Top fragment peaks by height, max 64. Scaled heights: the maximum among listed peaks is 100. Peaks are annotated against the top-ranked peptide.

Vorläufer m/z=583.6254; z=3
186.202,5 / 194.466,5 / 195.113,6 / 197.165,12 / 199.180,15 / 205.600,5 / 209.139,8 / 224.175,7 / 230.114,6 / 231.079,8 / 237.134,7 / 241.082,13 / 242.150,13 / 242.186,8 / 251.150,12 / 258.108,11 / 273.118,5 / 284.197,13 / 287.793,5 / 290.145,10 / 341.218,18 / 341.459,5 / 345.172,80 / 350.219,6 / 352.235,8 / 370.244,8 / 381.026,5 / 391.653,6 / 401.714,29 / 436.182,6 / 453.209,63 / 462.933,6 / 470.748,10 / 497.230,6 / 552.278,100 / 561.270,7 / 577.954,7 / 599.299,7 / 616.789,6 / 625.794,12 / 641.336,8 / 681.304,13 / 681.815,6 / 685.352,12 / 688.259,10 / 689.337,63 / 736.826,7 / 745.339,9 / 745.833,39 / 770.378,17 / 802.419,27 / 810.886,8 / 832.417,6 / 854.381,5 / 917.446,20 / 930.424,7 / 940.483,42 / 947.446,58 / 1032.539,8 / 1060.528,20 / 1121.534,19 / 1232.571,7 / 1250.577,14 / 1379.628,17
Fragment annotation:
- y2, 290.145
- y3, 453.209
- y4, 552.278
- y5, 689.337
- y5^2, 345.172
- y6, 802.419
- y6^2, 401.714
- y7, 917.446
- y9, 1121.534
- y9^2, 561.270
- y10, 1250.577
- y10^2, 625.794
- y11, 1379.628
- y13^2, 810.886
- b2, 242.186
- b3, 370.244
- b6, 685.352
- b7, 832.417
- b8, 947.446
- b9, 1060.528
- b10^2, 599.299
- y2-17, 273.118
- y3-17, 436.182
- y10-18, 1232.571
- y10-18^2, 616.789
- y11-18^2, 681.304
- y12-18^2, 745.339
- y12-17^2, 745.833
- b2-18, 224.175
- b3-18, 352.235
- b8-17, 930.424
- a9, 1032.539
- prec-17^3, 577.954
- int(HV-28), 209.139
- int(QE-28), 230.114
- int(HV), 237.134
- int(LQ), 242.150
- int(IH), 251.150
- int(QE), 258.108
- int(IHV), 350.219
Possible sequences:
- KLQEEGFDIHVYDR (99%)
Formula: C78H117N21O25
Explained intensity: 77%
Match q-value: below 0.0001
Protein's organism: Chlorobaculum tepidum

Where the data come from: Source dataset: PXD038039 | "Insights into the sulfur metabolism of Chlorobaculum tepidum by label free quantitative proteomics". organism=Chlorobaculum tepidum TLS. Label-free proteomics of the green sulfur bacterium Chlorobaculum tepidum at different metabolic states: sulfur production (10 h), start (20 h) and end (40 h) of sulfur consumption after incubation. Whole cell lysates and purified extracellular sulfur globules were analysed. Sample conditions: material: whole cell lysate; time: 20 hours post incubation. Enzyme: trypsin. How were the ions fragmented? By HCD.